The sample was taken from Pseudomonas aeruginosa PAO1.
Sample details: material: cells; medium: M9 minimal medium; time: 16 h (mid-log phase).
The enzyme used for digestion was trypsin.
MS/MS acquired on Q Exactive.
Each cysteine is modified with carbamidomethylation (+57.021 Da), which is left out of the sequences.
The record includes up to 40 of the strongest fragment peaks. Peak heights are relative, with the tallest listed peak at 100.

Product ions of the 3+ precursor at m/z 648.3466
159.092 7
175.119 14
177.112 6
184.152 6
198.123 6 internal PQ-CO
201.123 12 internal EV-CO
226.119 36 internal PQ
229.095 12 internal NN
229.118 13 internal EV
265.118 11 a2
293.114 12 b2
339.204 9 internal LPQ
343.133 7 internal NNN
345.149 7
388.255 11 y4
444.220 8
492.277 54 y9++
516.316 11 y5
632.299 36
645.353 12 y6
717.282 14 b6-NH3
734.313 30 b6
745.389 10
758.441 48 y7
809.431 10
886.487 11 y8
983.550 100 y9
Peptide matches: {"YEVNNNLLPQLEQAGLK": "99%"}
Elemental formula: C86H139N23O28
Calculated mass: 1942.0160 Da
Precursor error: +1.0 ppm
Intensity explained: 80%
Cleavages seen: 8 of 16
Species: Pseudomonas aeruginosa
Observed mass: 1942.018 Da